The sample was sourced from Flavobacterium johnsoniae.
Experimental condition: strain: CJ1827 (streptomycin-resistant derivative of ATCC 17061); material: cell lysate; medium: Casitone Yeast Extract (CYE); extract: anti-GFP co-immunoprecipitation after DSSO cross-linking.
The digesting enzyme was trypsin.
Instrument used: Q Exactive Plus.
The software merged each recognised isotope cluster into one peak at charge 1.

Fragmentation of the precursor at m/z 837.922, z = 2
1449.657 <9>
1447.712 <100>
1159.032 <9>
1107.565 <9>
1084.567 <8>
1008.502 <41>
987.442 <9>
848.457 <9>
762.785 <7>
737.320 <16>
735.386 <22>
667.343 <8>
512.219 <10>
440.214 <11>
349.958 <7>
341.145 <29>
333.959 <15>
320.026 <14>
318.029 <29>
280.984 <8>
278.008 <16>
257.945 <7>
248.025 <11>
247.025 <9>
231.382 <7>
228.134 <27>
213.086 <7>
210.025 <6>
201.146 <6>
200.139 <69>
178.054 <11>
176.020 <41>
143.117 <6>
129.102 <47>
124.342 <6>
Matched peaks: 735.386 -> y7 | 1008.502 -> y9 | 1107.565 -> y10 | 1447.712 -> y13 | 228.134 -> b2 | 440.214 -> b4 | 667.343 -> b6 | 129.102 -> a1 | 200.139 -> a2 | 213.086 -> internal-PD | 341.145 -> internal-PDQ
Peptide call: [Carbamidomethyl]-VAPDQVC[Carbamidomethyl]ISATVETK - doubtful